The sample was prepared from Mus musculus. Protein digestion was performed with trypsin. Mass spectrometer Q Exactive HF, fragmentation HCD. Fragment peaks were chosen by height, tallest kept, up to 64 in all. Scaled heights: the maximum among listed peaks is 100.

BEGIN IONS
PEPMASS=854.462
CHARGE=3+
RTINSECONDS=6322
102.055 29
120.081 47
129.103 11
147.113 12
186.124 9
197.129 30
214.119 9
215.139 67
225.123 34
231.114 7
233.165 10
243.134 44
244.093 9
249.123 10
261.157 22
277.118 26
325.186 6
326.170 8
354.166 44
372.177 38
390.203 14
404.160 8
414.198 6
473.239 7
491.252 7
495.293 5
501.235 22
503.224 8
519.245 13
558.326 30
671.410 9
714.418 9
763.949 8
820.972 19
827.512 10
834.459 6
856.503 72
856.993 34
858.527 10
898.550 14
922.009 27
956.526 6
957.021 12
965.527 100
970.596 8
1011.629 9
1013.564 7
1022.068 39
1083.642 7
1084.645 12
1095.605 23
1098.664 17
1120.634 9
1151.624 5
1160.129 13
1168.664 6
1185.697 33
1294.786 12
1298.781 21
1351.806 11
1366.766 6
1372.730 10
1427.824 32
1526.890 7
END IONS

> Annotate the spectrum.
{"y1 +K": 147.113, "y2 +N": 261.157, "y5 +PSL": 558.326, "y6 +L": 671.410, "y7 +R": 827.512, "y8 +A": 898.550, "y9 +L": 1011.629, "y10 +S": 1098.664, "y11 +S": 1185.697, "y12 +L": 1298.781, "y13 +E": 1427.824, "y13^2": 714.418, "y14 +V": 1526.890, "y14^2": 763.949, "y15^2 +N": 820.972, "y17^2 +MA": 922.009, "y18^2 +S": 965.527, "y19^2 +L": 1022.068, "y20^2 +F": 1095.605, "y21^2 +E": 1160.129, "b2 +EL": 243.134, "b3 +E": 372.177, "b4 +F": 519.245, "y1-H2O": 129.103, "y11-NH3": 1168.664, "y18-H2O^2": 956.526, "y18-NH3^2": 957.021, "y19-NH3^2": 1013.564, "b2-H2O": 225.123, "b3-H2O": 354.166, "b4-H2O": 501.235, "a1": 102.055, "a2": 215.139, "a4": 491.252, "int(NV-CO)": 186.124, "int(NV)": 214.119, "int(EF-CO)": 249.123, "int(EF)": 277.118, "int(LEF)": 390.203, "int(SMAN)": 404.160, "int(ANVE)": 414.198, "imm. F": 120.081}

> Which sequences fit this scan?
1) ELEFLSMANVELSSLARLPSLNK [99%]

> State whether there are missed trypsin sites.
The sequence shows 1: after R17.